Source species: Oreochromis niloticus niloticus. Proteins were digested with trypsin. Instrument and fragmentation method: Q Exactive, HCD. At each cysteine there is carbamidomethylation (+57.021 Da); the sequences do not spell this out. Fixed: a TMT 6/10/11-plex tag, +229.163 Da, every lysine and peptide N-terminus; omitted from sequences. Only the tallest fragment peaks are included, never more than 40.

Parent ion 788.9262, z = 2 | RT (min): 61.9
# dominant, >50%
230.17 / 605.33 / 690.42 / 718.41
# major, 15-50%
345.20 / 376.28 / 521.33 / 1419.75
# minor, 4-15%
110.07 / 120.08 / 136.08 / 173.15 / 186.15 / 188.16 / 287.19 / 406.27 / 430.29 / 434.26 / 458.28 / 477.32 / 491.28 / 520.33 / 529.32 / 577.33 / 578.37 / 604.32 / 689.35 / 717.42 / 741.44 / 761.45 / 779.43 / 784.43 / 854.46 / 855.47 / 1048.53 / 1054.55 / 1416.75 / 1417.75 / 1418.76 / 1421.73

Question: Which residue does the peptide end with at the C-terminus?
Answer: Lysine, written K.

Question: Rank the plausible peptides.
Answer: DLACFYTTK - 99%

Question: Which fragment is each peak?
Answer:
m/z 230.17: cleaved tag
m/z 376.28: y1
m/z 345.20: b1
m/z 458.28: b2
m/z 578.37: y3
m/z 529.32: b3
m/z 136.08: imm(Y)
m/z 120.08: imm(F)
m/z 689.35: b4
m/z 741.44: y4
m/z 1048.53: y6
m/z 430.29: a2
m/z 477.32: y2

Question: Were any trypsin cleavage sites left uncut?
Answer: Missed cleavages: none.